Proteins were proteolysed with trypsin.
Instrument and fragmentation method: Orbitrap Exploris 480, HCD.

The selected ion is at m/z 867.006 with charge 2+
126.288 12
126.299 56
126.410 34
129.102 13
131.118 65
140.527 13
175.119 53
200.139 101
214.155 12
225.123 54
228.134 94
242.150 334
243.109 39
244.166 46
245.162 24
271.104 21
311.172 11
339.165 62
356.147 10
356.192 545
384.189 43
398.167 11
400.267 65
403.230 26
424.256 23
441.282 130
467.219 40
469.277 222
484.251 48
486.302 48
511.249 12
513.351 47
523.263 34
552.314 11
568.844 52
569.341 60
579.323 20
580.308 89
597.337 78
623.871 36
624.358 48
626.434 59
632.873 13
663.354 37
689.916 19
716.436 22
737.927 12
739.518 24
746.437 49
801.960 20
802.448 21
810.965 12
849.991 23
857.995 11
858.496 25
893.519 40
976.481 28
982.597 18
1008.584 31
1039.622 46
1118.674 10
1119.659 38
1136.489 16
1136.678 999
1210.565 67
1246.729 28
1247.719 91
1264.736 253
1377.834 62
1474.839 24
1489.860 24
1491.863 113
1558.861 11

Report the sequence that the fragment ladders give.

With m/z 867.006 and charge 2+, the precursor has a neutral mass of 1731.997 Da.

Reading from the C-terminal end, the y series starts at water plus a proton (19.018):
y2 244.166: +225.148 = maybe K + P; order not shown
y3 400.267: +156.101 = R
y4 513.351: +113.084 = L/I
y5 626.434: +113.083 = L/I
y6 739.518: +113.084 = L/I
y8 982.597: +243.079 = maybe D + Q, or E + N; order not shown
y9 1039.622: +57.025 = G
y10 1136.678: +97.056 = P
y11 1264.736: +128.058 = Q
y12 1377.834: +113.098 = L/I
y13 1491.863: +114.029 = N
Interval from the last y ion to the full peptide (MH+): 241.14 = maybe L/I + Q; order not shown

b ladder (N-terminus first), start = proton (1.007):
b2 242.150: +241.143 = maybe L/I + Q; order not shown
b3 356.192: +114.042 = N
b4 469.277: +113.085 = L/I
b5 597.337: +128.060 = Q
b? 1489.860: +892.523 = an unassigned stretch
Subtracting water and the last b ion from MH+: 225.13 = maybe K + P; order not shown

Together the steps give {241.143}NLQPG{243.079}LLLR{225.148}, with each open stretch written as its mass. L is written for L/I.

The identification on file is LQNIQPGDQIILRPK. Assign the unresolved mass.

Gap 241.143 -> LQ (241.143)
Gap 243.079 -> DQ (243.086)
Gap 225.148 -> PK (225.148)
The whole peptide comes to 1732.000 Da, against 1731.997 measured.

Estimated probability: 0.99
Peak identities: y1-H2O 129.102, internal NI-CO 200.139, a2 214.155, b2-NH3 225.123, internal NI 228.134, b2 242.150, internal QN 243.109, y2 244.166, b3-NH3 339.165, b3 356.192, internal QPGD 398.167, y3 400.267, a4 441.282, b4 469.277, internal QNIQ 484.251, internal PGDQI 511.249, y4 513.351, y10²⁺ 568.844, a5 569.341, b5-H2O 579.323, b5-NH3 580.308, b5 597.337, y11-H2O²⁺ 623.871, y11-NH3²⁺ 624.358, y5 626.434, y11²⁺ 632.873, y13-NH3²⁺ 737.927, y6 739.518, y13²⁺ 746.437, precursor-H2O²⁺ 857.995, precursor-NH3²⁺ 858.496, b9-H2O 976.481, y8 982.597, y9 1039.622, y10-H2O 1118.674, y10-NH3 1119.659, y10 1136.678, y11-H2O 1246.729, y11-NH3 1247.719, y11 1264.736, y12 1377.834, y13-NH3 1474.839, b13 1489.860, y13 1491.863